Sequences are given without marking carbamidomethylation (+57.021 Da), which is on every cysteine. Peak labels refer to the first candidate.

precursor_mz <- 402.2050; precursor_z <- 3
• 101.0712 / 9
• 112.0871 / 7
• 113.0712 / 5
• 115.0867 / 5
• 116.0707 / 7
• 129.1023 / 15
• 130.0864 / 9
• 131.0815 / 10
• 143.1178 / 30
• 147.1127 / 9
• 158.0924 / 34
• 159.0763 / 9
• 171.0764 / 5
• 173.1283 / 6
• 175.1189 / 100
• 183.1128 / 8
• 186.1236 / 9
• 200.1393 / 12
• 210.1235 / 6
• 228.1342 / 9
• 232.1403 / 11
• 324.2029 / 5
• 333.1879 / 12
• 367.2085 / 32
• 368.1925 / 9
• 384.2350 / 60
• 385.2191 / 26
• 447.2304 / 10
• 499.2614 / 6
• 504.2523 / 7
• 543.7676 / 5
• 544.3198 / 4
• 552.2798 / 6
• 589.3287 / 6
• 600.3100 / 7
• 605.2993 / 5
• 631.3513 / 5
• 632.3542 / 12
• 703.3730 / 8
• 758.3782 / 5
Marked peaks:
ion	m/z
R-NH3 immonium	112.0871
a2	131.0815
y1-NH3	158.0924
b2	159.0763
y1	175.1189
y2	232.1403
y3	333.1879
internal GLRG	384.2350
y4	447.2304
y5	504.2523
y11-NH3 2+	543.7676
y11 2+	552.2798
b6	600.3100
y6	605.2993
b8	758.3782
Proposed peptides:
1) TGLRGDTGNTGR (99%)
Formula: C46H81N19O19; Monoisotopic mass: 1203.5956 Da; Share of listed intensity explained: 53%; Bonds covered: 8 of 11; From protein: Collagen alpha-2(I) chain (Col1a2, Q01149); Organism: Mus musculus; Precursor neutral mass: 1203.593 Da; Peptide ends: one end was not made by the enzyme

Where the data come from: The study covers Homo sapiens and Mus musculus. Sample conditions: strain: HEp3; material: tumor xenograft; health: head and neck squamous cell carcinoma; tumor state: proliferative; extract: decellularized ECM-enriched insoluble fraction. Proteolytic enzyme: trypsin. Acquisition was done on LTQ Orbitrap Velos.